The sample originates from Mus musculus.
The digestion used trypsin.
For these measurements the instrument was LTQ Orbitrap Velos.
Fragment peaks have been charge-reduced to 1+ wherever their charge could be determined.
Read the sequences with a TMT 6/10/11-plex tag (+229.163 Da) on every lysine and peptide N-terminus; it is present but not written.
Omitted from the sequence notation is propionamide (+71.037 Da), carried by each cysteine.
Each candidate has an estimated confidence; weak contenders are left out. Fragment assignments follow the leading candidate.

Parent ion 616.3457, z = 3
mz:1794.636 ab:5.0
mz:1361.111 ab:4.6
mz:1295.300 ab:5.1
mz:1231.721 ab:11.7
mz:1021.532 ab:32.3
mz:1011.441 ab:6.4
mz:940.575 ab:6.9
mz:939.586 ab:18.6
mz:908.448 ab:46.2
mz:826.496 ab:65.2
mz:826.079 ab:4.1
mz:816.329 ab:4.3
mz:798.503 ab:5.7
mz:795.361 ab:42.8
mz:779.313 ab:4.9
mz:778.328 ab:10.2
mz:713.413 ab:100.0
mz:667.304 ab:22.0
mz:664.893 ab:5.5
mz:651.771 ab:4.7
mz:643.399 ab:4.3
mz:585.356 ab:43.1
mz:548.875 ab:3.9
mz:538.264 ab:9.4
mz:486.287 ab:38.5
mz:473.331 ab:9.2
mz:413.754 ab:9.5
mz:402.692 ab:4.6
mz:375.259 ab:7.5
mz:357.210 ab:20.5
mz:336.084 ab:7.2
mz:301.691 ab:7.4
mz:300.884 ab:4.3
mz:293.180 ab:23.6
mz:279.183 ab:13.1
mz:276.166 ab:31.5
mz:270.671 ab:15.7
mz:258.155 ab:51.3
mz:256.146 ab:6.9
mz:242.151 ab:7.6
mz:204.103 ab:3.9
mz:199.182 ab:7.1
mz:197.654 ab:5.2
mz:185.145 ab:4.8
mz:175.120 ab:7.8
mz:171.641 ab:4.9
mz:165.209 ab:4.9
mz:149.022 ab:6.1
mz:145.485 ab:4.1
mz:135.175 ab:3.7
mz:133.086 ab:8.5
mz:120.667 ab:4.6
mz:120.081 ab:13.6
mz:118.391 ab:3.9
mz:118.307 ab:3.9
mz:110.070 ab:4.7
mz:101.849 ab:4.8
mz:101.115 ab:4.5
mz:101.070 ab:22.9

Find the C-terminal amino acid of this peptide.
That is arginine (R).

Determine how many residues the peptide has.
Length: 13 residues.

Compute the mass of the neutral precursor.
(m/z − 1.00728) × 3 = 1846.015 Da.

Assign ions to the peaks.
175.120 is y1 +R | 276.166 is y2 +T | 538.264 is y4 +FD | 667.304 is y5 +E | 795.361 is y6 +Q | 908.448 is y7 +L | 1021.532 is y8 +L | 486.287 is b2 +QQ | 585.356 is b3 +V | 713.413 is b4 +Q | 826.496 is b5 +I | 939.586 is b6 +L | 258.155 is y2-18 | 778.328 is y6-17 | 798.503 is a5 | 242.151 is int QI | 101.070 is Imm-Q | 120.081 is Imm-F

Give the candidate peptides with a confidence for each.
QQVQILLQEFDTR - firm

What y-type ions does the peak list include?
y1, y2, y4, y5, y6, y7 and y8.

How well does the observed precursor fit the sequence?
The calculated m/z equals 616.3457; accordingly, the error equals +0.1 ppm.